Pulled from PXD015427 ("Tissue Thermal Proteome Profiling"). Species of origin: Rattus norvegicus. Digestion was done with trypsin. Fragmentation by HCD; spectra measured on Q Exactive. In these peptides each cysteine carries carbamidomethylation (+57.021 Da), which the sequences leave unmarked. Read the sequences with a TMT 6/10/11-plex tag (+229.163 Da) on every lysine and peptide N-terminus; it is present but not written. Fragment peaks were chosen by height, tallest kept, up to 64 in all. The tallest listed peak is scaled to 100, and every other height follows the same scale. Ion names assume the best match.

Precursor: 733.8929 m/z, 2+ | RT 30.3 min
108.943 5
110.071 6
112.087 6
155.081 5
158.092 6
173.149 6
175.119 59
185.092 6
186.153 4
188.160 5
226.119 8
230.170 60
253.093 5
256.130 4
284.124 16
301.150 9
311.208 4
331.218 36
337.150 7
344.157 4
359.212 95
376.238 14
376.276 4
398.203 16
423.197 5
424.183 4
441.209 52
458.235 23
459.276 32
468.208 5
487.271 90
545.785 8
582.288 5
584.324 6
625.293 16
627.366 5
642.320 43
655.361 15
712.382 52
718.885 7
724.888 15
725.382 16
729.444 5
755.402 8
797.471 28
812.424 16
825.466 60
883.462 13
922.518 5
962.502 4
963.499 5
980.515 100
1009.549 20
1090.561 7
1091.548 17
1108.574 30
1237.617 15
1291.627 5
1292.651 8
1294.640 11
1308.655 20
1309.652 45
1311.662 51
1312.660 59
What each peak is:
112.09 → R-NH3 immonium
155.08 → int(PG)
158.09 → y1-NH3
175.12 → y1
185.09 → int(PS)
226.12 → int(QP)
230.17 → cleaved tag
284.12 → int(PGE)
331.22 → a1
344.16 → y3-NH3
359.21 → b1
398.20 → y8-NH3++
441.21 → y4-NH3
458.24 → y4
459.28 → a2
468.21 → int(PSPGE)
487.27 → b2
545.79 → y11-H2O++
584.32 → b3
625.29 → y6-NH3
627.37 → a4
642.32 → y6
655.36 → b4
712.38 → b5
724.89 → precursor-H2O++
725.38 → precursor-NH3++
755.40 → y7
797.47 → a6
812.42 → y8
825.47 → b6
883.46 → y9
922.52 → b7
962.50 → y10-H2O
980.52 → y10
1009.55 → b8
1090.56 → y11-H2O
1091.55 → y11-NH3
1108.57 → y11
Peptide candidates:
1. EQPAGLPSPGER (firm, 99%)
Modifications: only the fixed ones; Elemental formula: C60[13C]4H104N17[15N]O21; Calculated mass: 1465.7728 Da; Intensity explained: 76%; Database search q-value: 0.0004; Observed mass: 1465.771 Da; Residues the ladder does not order: P9-E11